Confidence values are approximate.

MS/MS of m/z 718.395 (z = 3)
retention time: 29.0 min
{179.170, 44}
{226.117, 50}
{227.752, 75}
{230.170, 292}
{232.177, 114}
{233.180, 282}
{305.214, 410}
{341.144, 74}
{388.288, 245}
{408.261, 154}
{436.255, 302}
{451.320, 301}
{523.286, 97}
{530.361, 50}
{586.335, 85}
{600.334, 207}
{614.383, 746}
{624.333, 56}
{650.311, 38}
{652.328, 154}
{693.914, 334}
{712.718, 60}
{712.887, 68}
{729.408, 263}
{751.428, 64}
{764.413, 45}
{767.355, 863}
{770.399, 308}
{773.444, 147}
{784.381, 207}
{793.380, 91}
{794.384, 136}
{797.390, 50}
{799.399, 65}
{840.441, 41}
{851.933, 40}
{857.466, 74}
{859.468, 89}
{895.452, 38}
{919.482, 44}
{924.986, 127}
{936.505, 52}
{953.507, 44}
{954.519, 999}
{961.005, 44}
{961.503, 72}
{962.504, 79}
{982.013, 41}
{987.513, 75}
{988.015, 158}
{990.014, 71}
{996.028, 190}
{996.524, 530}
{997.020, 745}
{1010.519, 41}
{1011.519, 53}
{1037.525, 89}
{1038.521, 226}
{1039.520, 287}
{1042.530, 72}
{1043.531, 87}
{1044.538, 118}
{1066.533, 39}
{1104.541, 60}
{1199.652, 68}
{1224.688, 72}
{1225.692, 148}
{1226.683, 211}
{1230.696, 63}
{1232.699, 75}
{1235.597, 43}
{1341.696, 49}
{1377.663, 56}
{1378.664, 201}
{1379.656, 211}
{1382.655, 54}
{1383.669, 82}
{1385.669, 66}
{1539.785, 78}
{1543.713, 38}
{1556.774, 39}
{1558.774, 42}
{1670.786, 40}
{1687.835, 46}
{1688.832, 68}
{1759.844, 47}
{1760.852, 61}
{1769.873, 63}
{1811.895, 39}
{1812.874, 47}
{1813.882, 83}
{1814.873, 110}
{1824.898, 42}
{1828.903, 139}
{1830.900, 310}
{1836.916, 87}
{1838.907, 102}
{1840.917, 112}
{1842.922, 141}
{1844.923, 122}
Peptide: (tmtpro)-MSEDK(tmtpro)PQDYK(tmtpro)
Conf.: near certain
Elemental formula: C76[13C]21H156N16[15N]6O29S
Theoretical neutral mass: 2152.1656 Da
Source protein: Catenin beta-1 (CTNNB1, P35222)
Precursor neutral mass: 2152.163 Da
Order not shown by the fragments: none
Annotated peaks:
- 305.214: cleaved tag
- 341.144: internal PQD
- 408.261: a1
- 436.255: b1
- 451.320: y1
- 523.286: b2
- 600.334: b5^2+
- 614.383: y2
- 624.333: a3
- 652.328: b3
- 693.914: y6^2+
- 712.718: precursor-17^3+
- 712.887: b7^2+
- 729.408: y3
- 751.428: y7^2+
- 764.413: internal SEDK(tmtpro)
- 767.355: b4
- 770.399: b8^2+
- 773.444: internal DK(tmtpro)PQ
- 840.441: y4-17
- 851.933: b9^2+
- 857.466: y4
- 859.468: y9^2+
- 936.505: y5-18
- 954.519: y5
- 1199.652: b5
- 1539.785: b8

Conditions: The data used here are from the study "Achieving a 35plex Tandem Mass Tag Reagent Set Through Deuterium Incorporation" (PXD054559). This sample is of Homo sapiens origin. Recorded for this sample: material: cells. Peptides were generated by digestion with trypsin. Note that fragmentation was by HCD.